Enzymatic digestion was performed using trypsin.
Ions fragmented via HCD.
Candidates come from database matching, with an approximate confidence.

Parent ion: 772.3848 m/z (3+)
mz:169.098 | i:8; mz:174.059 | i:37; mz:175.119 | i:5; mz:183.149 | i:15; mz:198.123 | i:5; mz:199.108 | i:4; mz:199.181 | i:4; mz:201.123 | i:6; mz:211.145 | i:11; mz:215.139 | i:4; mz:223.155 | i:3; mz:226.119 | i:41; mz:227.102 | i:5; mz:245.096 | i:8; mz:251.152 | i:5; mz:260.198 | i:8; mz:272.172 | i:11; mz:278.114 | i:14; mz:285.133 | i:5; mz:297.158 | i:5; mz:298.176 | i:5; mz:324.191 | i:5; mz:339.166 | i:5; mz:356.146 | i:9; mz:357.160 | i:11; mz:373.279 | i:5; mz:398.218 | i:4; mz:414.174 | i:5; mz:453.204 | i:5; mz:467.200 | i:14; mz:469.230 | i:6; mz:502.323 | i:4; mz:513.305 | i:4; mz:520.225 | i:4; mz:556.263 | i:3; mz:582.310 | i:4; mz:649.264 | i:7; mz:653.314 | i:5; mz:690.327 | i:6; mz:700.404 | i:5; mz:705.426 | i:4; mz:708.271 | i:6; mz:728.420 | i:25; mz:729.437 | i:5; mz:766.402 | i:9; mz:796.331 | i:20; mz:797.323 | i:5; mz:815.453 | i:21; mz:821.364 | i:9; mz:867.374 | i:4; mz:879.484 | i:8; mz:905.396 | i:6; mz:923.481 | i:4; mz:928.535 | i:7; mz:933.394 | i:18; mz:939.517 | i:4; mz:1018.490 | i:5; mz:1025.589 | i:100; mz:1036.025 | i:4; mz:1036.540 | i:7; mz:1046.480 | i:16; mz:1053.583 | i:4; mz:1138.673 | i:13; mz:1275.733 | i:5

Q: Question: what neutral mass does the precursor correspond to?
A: The calculation (m/z − 1.00728) × 3 returns 2314.133 Da.

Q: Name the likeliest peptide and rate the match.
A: [Acetyl]-MAPQMYEFHLPLSPEELLK
ID confidence: high, 99%

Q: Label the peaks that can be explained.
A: 260.198 y2 | 373.279 y3 | 502.323 y4 | 728.420 y6 | 815.453 y7 | 928.535 y8 | 1025.589 y9 | 1138.673 y10 | 1275.733 y11 | 923.481 y15^2+ | 1036.025 y17^2+ | 174.059 b1 | 245.096 b2 | 297.158 internal APQ | 298.176 internal PLS | 356.146 internal PEE | 357.160 internal PQM | 398.218 internal FHL | 469.230 internal PEEL | 520.225 internal PQMY | 582.310 internal PEELL | 649.264 internal PQMYE | 653.314 internal PLSPEE | 796.331 internal PQMYEF

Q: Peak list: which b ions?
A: b1 and b2.